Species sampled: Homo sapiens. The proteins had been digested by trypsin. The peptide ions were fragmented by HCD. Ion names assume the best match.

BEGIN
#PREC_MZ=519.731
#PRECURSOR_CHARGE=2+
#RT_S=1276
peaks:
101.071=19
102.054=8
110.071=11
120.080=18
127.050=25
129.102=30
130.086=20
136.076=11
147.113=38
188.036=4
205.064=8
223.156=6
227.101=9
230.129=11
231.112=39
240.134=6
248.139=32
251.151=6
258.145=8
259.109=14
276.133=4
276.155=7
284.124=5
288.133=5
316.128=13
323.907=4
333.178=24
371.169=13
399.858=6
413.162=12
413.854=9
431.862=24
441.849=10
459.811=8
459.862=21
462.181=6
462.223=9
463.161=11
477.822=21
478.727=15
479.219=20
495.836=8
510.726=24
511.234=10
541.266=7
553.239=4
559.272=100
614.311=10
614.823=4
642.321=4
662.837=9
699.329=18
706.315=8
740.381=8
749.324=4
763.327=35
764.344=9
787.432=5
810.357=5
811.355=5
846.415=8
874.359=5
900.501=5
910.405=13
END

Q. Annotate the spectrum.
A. {"147.113": "y1+ +K", "276.155": "y2+ +E", "333.178": "y3+ +G", "462.223": "y4+ +E", "559.272": "y5+ +P", "706.315": "y6+ +M[+15.9949]", "763.327": "y7+ +G", "910.405": "y8+ +F", "276.133": "b2+ +QF", "129.102": "y1-H2O+", "130.086": "y1-NH3+", "258.145": "y2-H2O+", "541.266": "y5-H2O+", "699.329": "y7-CH4SO+", "259.109": "b2-NH3+", "316.128": "b3-NH3+", "462.181": "b4-H2O+", "463.161": "b4-NH3+", "101.071": "a1+", "248.139": "a2+", "510.726": "p-H2O++", "205.064": "GM[+15.9949] internal", "227.101": "PE internal", "284.124": "PEG internal", "102.054": "Imm-E", "120.080": "Imm-F"}

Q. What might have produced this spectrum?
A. QFGM[+15.9949]PEGEK - 99%